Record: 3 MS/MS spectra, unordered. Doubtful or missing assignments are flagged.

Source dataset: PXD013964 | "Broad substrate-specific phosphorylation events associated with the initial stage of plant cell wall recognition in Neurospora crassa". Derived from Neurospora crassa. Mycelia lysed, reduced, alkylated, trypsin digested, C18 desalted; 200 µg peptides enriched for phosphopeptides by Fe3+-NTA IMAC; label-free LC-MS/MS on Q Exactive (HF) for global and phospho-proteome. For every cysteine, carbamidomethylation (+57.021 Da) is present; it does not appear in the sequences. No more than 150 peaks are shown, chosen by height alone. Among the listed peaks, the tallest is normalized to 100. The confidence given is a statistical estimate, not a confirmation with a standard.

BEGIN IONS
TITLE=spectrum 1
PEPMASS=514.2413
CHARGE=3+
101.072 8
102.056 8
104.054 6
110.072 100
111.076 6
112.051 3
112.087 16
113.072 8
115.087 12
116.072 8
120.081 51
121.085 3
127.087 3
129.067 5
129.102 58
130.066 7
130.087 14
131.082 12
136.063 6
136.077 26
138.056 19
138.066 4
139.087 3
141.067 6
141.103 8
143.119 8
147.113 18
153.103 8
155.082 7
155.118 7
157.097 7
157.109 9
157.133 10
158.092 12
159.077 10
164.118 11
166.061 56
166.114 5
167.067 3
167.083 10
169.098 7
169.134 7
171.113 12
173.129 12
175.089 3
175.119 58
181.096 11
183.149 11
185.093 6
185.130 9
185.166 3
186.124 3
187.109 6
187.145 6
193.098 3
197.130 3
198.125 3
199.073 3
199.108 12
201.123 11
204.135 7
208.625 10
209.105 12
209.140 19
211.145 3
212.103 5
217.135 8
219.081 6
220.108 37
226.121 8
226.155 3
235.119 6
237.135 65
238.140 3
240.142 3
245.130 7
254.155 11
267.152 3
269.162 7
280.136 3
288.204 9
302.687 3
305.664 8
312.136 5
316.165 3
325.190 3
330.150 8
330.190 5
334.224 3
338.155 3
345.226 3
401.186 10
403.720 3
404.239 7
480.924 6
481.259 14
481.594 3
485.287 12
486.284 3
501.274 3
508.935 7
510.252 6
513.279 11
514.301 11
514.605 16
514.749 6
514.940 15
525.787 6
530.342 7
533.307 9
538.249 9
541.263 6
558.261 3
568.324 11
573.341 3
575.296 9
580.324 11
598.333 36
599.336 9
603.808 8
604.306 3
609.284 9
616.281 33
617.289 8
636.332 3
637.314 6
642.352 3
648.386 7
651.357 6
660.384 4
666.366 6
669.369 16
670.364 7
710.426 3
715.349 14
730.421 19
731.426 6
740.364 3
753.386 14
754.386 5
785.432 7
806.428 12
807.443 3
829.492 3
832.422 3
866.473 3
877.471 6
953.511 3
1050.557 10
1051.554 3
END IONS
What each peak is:
ion	m/z
y1 +R	175.12
y2 +L	288.20
y3 +G	345.23
b2 +VH	237.14
b6	637.31
y1-H2O	157.11
y1-NH3	158.09
y5-H3PO4	501.27
y6-H3PO4	598.33
y7-H3PO4	669.37
y8-H3PO4	806.43
y8-H3PO4(2+)	403.72
y9-H3PO4	877.47
y12-H3PO4(2+)	603.81
a2	209.14
int(AHA)	280.14
int(PTM-H2O)	312.14
int(PTM)	330.15
int(PTMA)	401.19
int(PTMAH)	538.25
int(PTMAHA)	609.28
imm(M)	104.05
imm(H)	110.07
imm(R-NH3)	112.09
imm(H) M+1	111.08
b2 M+1	238.14
y6-H3PO4 M+1	599.34
y12-H3PO4(2+) M+1	604.31
y7-H3PO4 M+1	670.36
y8-H3PO4 M+1	807.44
Candidate peptides: {"VHPTMAHAPS(ph)SGLR": "favoured, 65%", "VHPTMAHAPSS(ph)GLR": "outside chance, 30%"}
Positional isomers that this scan does not fully resolve.

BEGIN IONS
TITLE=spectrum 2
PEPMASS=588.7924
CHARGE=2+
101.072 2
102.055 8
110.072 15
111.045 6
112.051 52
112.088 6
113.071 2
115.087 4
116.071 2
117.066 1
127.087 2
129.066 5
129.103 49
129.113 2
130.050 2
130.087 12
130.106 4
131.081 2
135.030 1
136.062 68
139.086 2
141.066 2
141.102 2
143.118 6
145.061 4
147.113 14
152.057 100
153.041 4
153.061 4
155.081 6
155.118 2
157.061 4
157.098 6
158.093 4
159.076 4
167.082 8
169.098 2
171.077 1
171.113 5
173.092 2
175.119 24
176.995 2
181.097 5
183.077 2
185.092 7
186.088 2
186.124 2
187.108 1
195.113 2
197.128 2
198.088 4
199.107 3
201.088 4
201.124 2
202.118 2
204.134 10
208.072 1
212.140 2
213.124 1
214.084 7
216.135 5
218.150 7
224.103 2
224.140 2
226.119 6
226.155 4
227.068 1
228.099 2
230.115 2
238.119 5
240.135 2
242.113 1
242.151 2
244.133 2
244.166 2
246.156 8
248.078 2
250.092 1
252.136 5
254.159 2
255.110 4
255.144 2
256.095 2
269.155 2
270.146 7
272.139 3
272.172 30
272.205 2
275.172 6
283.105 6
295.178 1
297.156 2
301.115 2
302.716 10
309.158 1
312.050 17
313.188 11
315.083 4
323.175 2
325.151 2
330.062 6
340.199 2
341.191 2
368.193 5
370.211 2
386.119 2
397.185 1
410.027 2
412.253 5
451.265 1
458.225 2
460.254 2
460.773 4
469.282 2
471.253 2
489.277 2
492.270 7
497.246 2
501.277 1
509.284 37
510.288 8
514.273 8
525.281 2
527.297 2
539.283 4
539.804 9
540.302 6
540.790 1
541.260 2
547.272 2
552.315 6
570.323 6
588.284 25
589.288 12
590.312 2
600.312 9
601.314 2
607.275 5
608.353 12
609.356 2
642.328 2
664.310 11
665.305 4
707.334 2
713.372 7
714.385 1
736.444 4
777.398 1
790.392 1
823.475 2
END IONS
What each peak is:
ion	m/z
y1 +R	175.12
y2 +P	272.17
b2 +TG	159.08
b5 +PSK	471.25
b6 +V	570.32
y1-NH3	158.09
y2-H2O	254.16
y2-NH3	255.14
y3-H3PO4	341.19
y5-H3PO4	509.28
y6-H3PO4	608.35
y7-H3PO4	736.44
y8-H3PO4	823.48
y9-H3PO4(2+)	460.77
y10-H3PO4(2+)	489.28
b2-H2O	141.07
b3-H2O	238.12
b4-H2O	325.15
b6-H2O	552.32
a2	131.08
p-H3PO4(2+)	539.80
int(GPS-H2O)	224.10
int(GPS)	242.11
int(PSK-H2O)	295.18
int(PSK)	313.19
int(GPSK)	370.21
int(PSKV)	412.25
imm(R-NH3)	112.09
imm(R)	129.11
y5-H3PO4 M+1	510.29
p-H3PO4(2+) M+1	540.30
y6-H3PO4 M+1	609.36
Candidate peptides: {"TGPSKVPAS(ph)PR": "secure, 99%"}
Elemental formula: C47H82N15O18P | Calculated mass: 1175.5700 Da | Error: +0.2 ppm

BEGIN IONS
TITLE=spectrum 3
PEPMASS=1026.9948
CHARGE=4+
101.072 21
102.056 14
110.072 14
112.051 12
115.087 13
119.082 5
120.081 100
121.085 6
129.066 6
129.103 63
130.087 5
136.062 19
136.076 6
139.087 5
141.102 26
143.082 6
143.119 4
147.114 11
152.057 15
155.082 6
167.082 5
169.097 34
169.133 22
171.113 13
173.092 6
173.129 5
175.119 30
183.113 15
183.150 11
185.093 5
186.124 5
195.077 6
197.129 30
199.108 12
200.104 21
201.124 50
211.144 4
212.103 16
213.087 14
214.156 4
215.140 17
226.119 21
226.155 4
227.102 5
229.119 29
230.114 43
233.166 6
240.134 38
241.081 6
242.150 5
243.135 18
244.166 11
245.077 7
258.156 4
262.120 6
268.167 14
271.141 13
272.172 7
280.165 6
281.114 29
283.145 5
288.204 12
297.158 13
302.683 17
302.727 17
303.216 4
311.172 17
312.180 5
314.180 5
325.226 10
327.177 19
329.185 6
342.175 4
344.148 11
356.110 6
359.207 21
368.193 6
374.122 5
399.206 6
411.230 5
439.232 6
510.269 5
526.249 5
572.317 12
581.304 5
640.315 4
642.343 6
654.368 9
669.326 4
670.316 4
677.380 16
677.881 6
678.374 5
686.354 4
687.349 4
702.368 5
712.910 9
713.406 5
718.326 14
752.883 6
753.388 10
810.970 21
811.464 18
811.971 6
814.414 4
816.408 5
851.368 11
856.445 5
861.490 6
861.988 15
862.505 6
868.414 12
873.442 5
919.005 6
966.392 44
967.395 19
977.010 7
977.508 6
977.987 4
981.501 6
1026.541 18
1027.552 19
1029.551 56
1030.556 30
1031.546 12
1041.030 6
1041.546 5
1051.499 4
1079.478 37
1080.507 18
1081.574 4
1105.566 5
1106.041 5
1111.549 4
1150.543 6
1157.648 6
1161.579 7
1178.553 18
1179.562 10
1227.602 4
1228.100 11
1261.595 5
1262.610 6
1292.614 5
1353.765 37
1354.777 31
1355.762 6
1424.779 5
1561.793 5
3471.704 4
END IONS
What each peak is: nothing assigned
Candidate peptides: no confident match